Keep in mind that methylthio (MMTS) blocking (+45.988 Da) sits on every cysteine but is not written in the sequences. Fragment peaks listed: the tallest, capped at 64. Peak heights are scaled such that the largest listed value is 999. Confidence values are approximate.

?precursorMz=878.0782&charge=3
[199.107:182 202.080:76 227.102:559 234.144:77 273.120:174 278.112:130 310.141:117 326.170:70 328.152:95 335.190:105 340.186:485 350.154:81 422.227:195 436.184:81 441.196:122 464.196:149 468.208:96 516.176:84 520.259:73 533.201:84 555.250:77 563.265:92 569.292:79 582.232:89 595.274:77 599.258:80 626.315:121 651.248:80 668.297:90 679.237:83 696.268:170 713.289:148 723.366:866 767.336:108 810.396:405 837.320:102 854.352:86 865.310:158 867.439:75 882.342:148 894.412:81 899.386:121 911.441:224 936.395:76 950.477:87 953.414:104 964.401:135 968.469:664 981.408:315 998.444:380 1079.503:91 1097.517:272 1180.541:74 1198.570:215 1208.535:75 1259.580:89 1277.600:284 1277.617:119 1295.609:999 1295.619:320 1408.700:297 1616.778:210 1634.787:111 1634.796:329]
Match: NSAYNYWVPELPTEGTSPGFSTSK
Certainty: secure
Mods: none
Elemental formula: C119H170N28O40
Calculated monoisotopic mass: 2631.2129 Da
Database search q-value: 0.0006
Measured neutral mass: 2631.213 Da
Residues whose order the peaks leave open: N5-Y6, P9-E10, S23-K24
Peak identities:
ion	m/z
int. PT	199.107
b(2)	202.080
int. PE	227.102
y(2)	234.144
b(3)	273.120
int. YN	278.112
int. PTE-H2O	310.141
int. VPE	326.170
int. PTE	328.152
y(3)	335.190
int. PEL	340.186
y(4)	422.227
b(4)	436.184
int. NYW	464.196
b(5)-NH3	533.201
int. NYWV	563.265
y(5)	569.292
y(6)	626.315
b(6)-NH3	696.268
b(6)	713.289
y(7)	723.366
y(8)	810.396
y(17)^2	867.439
b(7)-NH3	882.342
y(9)-NH3	894.412
y(9)	911.441
y(10)	968.469
b(8)-NH3	981.408
b(8)	998.444
y(11)-H2O	1079.503
y(11)	1097.517
y(21)^2	1180.541
y(12)	1198.570
y(23)^2	1259.580
y(13)-H2O	1277.600
y(13)	1295.609
y(14)	1408.700
y(16)-H2O	1616.778
y(16)	1634.787

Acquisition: Proteins were digested with trypsin. For these measurements the instrument was TripleTOF 5600.